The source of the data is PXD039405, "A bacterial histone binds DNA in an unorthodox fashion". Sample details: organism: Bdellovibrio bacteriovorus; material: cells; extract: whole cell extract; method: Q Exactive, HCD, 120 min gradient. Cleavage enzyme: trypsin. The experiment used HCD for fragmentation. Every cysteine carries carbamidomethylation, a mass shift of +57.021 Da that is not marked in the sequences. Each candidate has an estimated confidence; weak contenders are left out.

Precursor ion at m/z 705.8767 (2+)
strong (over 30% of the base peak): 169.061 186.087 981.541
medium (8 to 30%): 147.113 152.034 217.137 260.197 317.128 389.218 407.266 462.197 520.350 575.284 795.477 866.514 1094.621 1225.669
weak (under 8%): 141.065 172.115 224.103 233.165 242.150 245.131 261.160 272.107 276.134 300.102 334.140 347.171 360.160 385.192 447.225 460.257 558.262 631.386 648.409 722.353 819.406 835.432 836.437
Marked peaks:
mz,ion
147.113,y1
169.061,b2-NH3
186.087,b2
217.137,int ML-CO
233.165,int LF-CO
242.150,int QL
245.131,int ML
260.197,y2
261.160,int LF
276.134,int FQ
300.102,b3-NH3
317.128,b3
334.140,int DAF
347.171,int AFQ
360.160,int MLD
389.218,int FQL
407.266,y3
447.225,int LDAF
460.257,int AFQL
462.197,int DAFQ
520.350,y4
631.386,y5-NH3
648.409,y5
795.477,y6
866.514,y7
981.541,y8
1094.621,y9
1225.669,y10
Putative peptide: GQMLDAFQLFLK, very high
Mods: none; Calculated mass: 1409.7377 Da; Precursor mass error: +0.8 ppm; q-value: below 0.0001; Measured neutral mass: 1409.739 Da; Stretches of unproven order: G1-Q2